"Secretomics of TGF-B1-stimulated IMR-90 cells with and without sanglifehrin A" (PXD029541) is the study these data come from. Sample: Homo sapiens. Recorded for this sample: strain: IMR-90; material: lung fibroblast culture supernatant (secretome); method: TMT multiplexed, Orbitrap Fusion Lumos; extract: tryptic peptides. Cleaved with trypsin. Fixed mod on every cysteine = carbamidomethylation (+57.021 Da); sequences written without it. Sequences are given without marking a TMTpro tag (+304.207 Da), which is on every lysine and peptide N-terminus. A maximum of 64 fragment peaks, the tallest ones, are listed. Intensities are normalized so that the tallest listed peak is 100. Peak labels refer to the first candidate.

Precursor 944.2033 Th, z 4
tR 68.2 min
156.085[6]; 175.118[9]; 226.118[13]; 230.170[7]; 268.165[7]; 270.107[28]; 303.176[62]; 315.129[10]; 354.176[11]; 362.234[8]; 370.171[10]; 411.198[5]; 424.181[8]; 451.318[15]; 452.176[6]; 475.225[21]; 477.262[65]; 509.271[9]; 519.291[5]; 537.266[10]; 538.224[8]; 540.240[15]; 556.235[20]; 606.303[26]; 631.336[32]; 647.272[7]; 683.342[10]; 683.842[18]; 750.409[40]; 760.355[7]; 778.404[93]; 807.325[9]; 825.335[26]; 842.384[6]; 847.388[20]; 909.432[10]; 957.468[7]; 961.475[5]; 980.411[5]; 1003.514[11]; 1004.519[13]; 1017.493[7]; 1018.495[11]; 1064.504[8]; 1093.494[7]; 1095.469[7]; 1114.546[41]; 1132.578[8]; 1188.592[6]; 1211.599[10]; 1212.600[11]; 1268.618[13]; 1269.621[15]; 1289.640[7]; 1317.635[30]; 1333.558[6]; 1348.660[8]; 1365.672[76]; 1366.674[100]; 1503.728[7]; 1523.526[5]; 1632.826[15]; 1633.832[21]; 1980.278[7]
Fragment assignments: 175.118 -> y1 +R; 303.176 -> y2 +Q; 475.225 -> y4 +GD; 647.272 -> y6 +GD; 760.355 -> y7 +I; 847.388 -> y8 +S; 1017.493 -> y10 +GL; 1114.546 -> y11 +P; 1211.599 -> y12 +P; 606.303 -> y12^2; 1268.618 -> y13 +G; 1365.672 -> y14 +P; 683.342 -> y14^2; 1632.826 -> y17 +PGL; 362.234 -> b1 +G; 477.262 -> b2 +D; 631.336 -> b4 +PG; 778.404 -> b5 +F; 1003.514 -> b8 +PGA; 1188.592 -> b10 +QG; 1317.635 -> b11 +E; 750.409 -> a5; 1289.640 -> a11; 226.118 -> PGA internal; 268.165 -> PGL internal; 270.107 -> DPG internal; 315.129 -> QGE internal; 354.176 -> PGAQ internal; 370.171 -> PGSQ internal; 411.198 -> PGAQG internal; 424.181 -> PGDPG internal; 519.291 -> PGLPGP internal; 537.266 -> PGDPGL internal; 540.240 -> PGAQGE internal; 556.235 -> PGSQGE internal; 1004.519 -> b8 13C; 1212.600 -> y12 13C; 1269.621 -> y13 13C; 1366.674 -> y14 13C; 1633.832 -> y17 13C
Call: GDPGFPGAQGEPGSQGEPGDPGLPGPPGLSIGDGDQR
Assignment confidence: 99%
Formula: C155[13C]7H246N44[15N]2O58; Precursor mass error: -1.3 ppm; Cleavages seen: 19 of 36; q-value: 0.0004; Source protein: Collagen alpha-2(IV) chain (COL4A2, P08572); Residues: 363-399; Protein's organism: Homo sapiens; Observed mass: 3772.784 Da; Residues the ladder does not order: P3-G4, P6-A8, Q9-G10, P12-D20, P21-L23, G28-L29, G32-D33, G34-D35